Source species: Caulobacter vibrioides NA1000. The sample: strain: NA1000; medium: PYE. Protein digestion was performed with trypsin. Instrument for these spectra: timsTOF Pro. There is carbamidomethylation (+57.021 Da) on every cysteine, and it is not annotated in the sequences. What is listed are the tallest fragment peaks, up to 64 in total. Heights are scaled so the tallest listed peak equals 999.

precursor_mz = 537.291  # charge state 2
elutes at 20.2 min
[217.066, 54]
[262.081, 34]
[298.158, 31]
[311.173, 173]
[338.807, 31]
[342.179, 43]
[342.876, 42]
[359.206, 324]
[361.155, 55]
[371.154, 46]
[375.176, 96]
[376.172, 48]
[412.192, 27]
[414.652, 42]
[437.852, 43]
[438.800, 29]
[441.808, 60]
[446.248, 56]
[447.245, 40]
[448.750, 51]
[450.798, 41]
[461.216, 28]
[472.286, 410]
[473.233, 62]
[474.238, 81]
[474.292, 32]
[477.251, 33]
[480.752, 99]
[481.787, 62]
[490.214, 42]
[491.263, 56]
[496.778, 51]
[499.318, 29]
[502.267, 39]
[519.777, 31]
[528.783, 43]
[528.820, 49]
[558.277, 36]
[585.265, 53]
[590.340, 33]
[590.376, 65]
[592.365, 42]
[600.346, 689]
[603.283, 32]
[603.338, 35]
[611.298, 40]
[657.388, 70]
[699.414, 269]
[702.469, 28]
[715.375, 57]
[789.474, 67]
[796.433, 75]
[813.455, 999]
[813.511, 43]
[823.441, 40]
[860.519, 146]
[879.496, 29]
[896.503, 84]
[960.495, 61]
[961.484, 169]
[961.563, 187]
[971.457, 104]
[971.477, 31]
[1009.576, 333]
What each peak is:
359.206 y3
472.286 y4
600.346 y5
699.414 y6
813.455 y7
960.495 y8
480.752 y8 2+
375.176 b3
474.238 b4
715.375 b6
342.179 y3-NH3
796.433 y7-NH3
448.750 y8-CH4SO 2+
311.173 b3-CH4SO
585.265 b5-NH3
528.783 precursor-NH3 2+
361.155 internal M(+15.99)NV
Best candidate: LM(+15.99)NVQISPR (99%)
PTMs: oxidation on M2; Calculated monoisotopic mass: 1072.5699 Da; Intensity explained: 57%; Protein match: Flagellar hook-associated protein 1 (flaN, A0A0H3C503); Protein positions: 209-217; Taxon: Caulobacter vibrioides; Stretches of unproven order: S7-R9